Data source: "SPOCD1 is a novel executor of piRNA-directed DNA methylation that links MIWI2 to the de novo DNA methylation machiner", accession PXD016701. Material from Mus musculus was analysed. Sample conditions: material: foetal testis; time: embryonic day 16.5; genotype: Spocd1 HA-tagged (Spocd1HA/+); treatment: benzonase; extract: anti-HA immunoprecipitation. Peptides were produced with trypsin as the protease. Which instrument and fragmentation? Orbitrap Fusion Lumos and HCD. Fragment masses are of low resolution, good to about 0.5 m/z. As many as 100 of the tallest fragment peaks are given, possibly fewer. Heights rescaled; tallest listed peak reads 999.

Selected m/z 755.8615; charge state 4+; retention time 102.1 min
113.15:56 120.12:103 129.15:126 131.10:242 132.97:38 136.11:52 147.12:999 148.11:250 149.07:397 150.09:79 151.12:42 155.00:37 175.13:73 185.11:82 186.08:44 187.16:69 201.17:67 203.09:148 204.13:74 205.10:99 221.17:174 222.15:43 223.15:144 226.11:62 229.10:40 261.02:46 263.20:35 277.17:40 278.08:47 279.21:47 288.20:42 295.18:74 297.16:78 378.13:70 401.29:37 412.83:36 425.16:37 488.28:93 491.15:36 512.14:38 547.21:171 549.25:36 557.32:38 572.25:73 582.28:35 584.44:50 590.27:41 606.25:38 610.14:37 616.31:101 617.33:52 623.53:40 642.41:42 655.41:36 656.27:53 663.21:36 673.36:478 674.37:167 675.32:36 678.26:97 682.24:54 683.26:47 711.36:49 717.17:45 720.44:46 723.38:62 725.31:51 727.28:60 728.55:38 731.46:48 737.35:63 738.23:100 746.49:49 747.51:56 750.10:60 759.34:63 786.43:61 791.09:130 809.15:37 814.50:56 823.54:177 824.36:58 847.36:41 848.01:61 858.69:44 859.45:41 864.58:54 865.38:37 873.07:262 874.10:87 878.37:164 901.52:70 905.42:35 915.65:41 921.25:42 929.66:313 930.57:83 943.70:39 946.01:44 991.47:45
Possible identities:
- KQTEEDC(+57.02)EDPERQVLFDDIGQSLIR (confidence 99%)
Mods: carbamidomethylation on C7
Chemical formula: C126H202N36O48S
Calculated monoisotopic mass: 3019.4193 Da
Share of listed intensity explained: 24%
Bonds covered: 11 of 24
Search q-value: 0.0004
Protein: Nuclear exosome regulator NRDE2 (Nrde2, Q80XC6)
Position in protein: 611-635
Peaks accounted for: 120.12 is F immonium, 129.15 is b2++, 175.13 is y1+, 229.10 is a2+, 288.20 is y2+, 401.29 is y3+, 488.28 is y4+, 616.31 is y5+ or b5+, 673.36 is y6+, 674.37 is y6+ M+1, 786.43 is y7+, 823.54 is b13++, 873.07 is b14++, 901.52 is y8+, 929.66 is b15++